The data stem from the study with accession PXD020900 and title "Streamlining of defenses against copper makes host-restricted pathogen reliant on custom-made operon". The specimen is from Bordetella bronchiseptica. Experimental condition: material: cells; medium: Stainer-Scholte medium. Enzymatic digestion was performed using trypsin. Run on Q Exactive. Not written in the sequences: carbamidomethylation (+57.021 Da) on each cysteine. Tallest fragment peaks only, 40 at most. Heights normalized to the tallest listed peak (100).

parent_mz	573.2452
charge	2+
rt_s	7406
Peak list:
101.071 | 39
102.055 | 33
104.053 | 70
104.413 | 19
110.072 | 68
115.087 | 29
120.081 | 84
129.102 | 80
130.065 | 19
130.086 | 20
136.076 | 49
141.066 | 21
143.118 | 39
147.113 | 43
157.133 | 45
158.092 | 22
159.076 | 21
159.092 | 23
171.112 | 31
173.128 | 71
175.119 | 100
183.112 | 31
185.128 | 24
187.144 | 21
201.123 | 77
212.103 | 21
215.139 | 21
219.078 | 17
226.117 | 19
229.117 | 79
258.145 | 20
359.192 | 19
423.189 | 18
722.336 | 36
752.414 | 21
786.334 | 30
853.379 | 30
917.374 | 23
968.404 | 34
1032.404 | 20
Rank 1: IDMSEFM(ox)EK (secure)
Mods: oxidation on M7; Chemical formula: C48H76N10O18S2; Intensity explained: 48%; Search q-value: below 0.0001; Protein match: Chaperone protein ClpB (clpB, Q7WHB6); Protein positions: 638-646; Protein's organism: Bordetella bronchiseptica; Neutral mass: 1144.476 Da
Assigned peaks:
102.055: immonium E
104.053: immonium M
120.081: immonium F
129.102: y1-H2O+
130.086: y1-NH3+
147.113: y1+
201.123: a2+
229.117: b2+
258.145: y2-H2O+
359.192: y3-CH4SO+
423.189: y3+
722.336: y6-CH4SO+
786.334: y6+
853.379: y7-CH4SO+
917.374: y7+
968.404: y8-CH4SO+
1032.404: y8+